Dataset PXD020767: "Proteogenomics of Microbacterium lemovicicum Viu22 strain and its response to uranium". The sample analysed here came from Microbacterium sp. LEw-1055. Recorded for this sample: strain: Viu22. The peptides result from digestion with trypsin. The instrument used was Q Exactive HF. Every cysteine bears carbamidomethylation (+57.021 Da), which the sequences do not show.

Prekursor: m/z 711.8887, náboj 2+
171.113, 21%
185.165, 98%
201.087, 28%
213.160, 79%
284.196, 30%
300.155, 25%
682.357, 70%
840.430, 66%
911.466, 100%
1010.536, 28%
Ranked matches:
1. LVAEVAASPTTHAR [90%]
Modified residues: none; Mass error: +0.1 ppm; Share of listed intensity explained: 100%; Measured neutral mass: 1421.763 Da; Order not fixed by the main ion series: L1-V2, A7-S8, P9-R14
Interpreted peaks: internal VA at 171.113, a2 at 185.165, internal AE at 201.087, b2 at 213.160, b3 at 284.196, internal VAE at 300.155, y6 at 682.357, y8 at 840.430, y9 at 911.466, y10 at 1010.536